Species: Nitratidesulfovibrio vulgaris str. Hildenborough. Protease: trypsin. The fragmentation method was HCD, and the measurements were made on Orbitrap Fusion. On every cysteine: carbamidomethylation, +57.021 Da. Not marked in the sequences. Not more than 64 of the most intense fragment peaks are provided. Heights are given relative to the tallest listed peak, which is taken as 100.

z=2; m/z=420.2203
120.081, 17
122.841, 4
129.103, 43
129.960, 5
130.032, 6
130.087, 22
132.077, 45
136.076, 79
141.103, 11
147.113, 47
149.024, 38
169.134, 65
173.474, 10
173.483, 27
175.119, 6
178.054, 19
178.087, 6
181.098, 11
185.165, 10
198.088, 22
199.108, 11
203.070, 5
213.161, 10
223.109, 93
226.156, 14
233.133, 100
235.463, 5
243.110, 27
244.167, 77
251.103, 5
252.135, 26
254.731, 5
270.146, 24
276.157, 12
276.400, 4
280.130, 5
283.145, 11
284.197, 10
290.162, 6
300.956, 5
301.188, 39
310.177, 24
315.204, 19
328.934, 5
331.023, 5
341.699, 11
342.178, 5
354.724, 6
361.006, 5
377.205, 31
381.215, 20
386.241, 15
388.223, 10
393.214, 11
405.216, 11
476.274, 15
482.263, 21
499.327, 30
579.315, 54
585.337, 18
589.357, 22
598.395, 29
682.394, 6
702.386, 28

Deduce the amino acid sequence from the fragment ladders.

The 2+ precursor at m/z 420.2203 corresponds to a neutral mass of 838.426 Da.

y ions, from the C-terminus, starting at water plus a proton (19.018):
y1 147.113: +128.095 = K
y2 310.177: +163.064 = Y
y3 381.215: +71.038 = A
y4 482.263: +101.048 = T
y5 579.315: +97.052 = P
From the last y ion up to MH+: 260.12 = maybe L/I + M(+15.99), or P + Y; order not shown

Sequence with mass gaps: {260.12}PTAYK.

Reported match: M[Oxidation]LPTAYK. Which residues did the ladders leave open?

260.12: M[Oxidation]L, 260.119 by calculation
Total: 838.426 Da calculated, 838.426 Da from the precursor.

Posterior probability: 0.99
Annotation: 147.11 [y1] | 310.18 [y2] | 381.22 [y3] | 482.26 [y4] | 579.32 [y5] | 290.16 [y5^2] | 129.10 [y1-H2O] | 130.09 [y1-NH3] | 233.13 [a2] | 388.22 [parent-CH4SO^2] | 252.14 [int. PTA-H2O] | 270.15 [int. PTA] | 136.08 [immonium Y]